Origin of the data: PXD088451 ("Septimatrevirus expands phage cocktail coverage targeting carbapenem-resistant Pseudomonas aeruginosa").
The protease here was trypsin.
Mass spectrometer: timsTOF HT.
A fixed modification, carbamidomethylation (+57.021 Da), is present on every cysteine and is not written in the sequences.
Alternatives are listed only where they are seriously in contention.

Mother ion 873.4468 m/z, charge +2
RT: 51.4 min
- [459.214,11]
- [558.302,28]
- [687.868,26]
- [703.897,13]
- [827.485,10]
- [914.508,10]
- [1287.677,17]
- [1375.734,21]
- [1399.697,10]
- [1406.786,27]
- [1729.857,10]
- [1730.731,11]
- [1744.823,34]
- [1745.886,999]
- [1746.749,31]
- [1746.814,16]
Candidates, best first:
1. SKNEPFESGIVPTGGAR - highly likely, 90%
Chemical formula: C75H120N22O26; Monoisotopic mass: 1744.8744 Da; Mass error: +2.7 ppm; Matched intensity: 85%; Cleavages seen: 4 of 16; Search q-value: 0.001; Neutral mass: 1744.879 Da
Annotation:
- [459.214,11] = b4
- [558.302,28] = y6
- [687.868,26] = unassigned
- [703.897,13] = unassigned
- [827.485,10] = y9
- [914.508,10] = y10
- [1287.677,17] = y13
- [1375.734,21] = unassigned
- [1399.697,10] = y14-17
- [1406.786,27] = unassigned
- [1729.857,10] = unassigned
- [1730.731,11] = unassigned
- [1744.823,34] = unassigned
- [1745.886,999] = p
- [1746.749,31] = unassigned
- [1746.814,16] = unassigned